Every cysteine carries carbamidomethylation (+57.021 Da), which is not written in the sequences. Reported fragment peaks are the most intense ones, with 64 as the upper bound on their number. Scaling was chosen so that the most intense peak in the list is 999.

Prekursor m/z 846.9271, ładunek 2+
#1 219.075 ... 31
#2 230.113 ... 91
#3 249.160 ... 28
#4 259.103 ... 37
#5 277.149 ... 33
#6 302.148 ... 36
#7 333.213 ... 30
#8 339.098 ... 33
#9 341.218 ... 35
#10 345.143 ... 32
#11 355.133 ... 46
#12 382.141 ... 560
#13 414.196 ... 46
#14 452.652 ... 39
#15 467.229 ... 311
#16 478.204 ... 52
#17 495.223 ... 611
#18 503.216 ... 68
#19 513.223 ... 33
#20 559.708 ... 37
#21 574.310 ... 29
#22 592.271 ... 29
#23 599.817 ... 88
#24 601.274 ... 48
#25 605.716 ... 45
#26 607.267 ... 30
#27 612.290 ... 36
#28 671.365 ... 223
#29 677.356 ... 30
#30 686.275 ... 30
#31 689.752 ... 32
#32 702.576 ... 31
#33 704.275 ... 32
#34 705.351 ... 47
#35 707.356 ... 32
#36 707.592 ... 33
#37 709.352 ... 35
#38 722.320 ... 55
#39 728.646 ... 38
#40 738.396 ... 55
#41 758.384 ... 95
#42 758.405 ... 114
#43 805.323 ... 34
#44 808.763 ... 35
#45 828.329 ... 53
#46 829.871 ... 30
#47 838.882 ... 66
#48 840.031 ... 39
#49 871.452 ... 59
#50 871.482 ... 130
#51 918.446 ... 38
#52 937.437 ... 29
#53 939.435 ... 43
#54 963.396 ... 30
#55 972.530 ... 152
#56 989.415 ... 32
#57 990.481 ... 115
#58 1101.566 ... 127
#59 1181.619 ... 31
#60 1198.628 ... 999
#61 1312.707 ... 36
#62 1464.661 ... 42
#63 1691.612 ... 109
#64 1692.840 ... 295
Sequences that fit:
1. AM(+15.99)YLPETLSPADQLK (99%)
PTMs: oxidation on M2
Chemical formula: C75H121N17O25S
Theoretical neutral mass: 1691.8440 Da
Mass error: -2.6 ppm
Matched intensity: 64%
Backbone bonds with an ion: 9 of 14
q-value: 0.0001
Organism: Bos taurus
Neutral mass: 1691.840 Da
Order not shown by the fragments: A1-M2, A11-K15
What each peak is:
m/z 574.310: y5
m/z 671.365: y6 +P
m/z 758.405: y7 +S
m/z 871.482: y8 +L
m/z 972.530: y9 +T
m/z 1101.566: y10 +E
m/z 1198.628: y11 +P
m/z 599.817: y11++
m/z 219.075: b2 +AM(+15.99)
m/z 382.141: b3 +Y
m/z 495.223: b4 +L
m/z 592.271: b5 +P
m/z 1181.619: y11-NH3
m/z 871.452: b8-CH4SO
m/z 467.229: a4
m/z 1692.840: prec

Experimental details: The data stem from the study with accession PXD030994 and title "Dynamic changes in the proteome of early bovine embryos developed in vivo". The origin of the sample is Bos taurus. The sample: strain: Holstein (donor dams); material: pooled embryos; setting: developed in vivo; time: blastocyst. The protease used was trypsin. The instrument in this experiment was timsTOF Pro.